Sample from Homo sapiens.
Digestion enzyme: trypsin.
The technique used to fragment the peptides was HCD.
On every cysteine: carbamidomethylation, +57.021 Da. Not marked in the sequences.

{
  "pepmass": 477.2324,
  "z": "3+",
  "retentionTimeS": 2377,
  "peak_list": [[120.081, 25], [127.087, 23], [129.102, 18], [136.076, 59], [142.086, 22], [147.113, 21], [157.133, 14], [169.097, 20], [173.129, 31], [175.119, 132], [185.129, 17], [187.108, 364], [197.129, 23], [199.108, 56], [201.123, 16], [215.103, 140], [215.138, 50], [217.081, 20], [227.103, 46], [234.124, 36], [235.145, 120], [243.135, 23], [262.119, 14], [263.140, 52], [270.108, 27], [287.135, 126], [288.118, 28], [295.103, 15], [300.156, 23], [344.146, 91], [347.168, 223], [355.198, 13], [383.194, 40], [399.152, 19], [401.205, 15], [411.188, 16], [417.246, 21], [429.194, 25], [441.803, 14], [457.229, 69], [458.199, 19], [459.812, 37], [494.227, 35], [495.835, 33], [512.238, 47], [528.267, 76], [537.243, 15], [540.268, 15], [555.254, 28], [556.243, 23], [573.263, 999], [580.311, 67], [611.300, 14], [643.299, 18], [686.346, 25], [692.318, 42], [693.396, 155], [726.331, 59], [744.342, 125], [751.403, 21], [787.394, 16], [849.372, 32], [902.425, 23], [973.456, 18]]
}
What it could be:
1. DVELADTLPEGDR, probability 99%
Modified residues: none | Share of listed intensity explained: 73% | Backbone bonds with an ion: 9 of 12 | Precursor neutral mass: 1428.675 Da | Stretches of unproven order: D1-V2, P9-E10, G11-D12
Peaks accounted for: 175.119 = y1, 347.168 = y3, 573.263 = y5, 287.135 = y5²⁺, 686.346 = y6, 787.394 = y7, 902.425 = y8, 973.456 = y9, 215.103 = b2, 344.146 = b3, 457.229 = b4, 528.267 = b5, 643.299 = b6, 744.342 = b7, 458.199 = y4-H2O, 555.254 = y5-H2O, 556.243 = y5-NH3, 726.331 = b7-H2O, 187.108 = a2, 157.133 = LA-CO internal, 185.129 = LA internal, 197.129 = TL-H2O internal, 199.108 = PE-CO internal, 215.138 = TL internal, 217.081 = DT internal, 227.103 = PE internal, 243.135 = EL internal, 270.108 = ADT-H2O internal, 288.118 = ADT internal, 300.156 = LAD internal, 399.152 = PEGD internal, 401.205 = LADT internal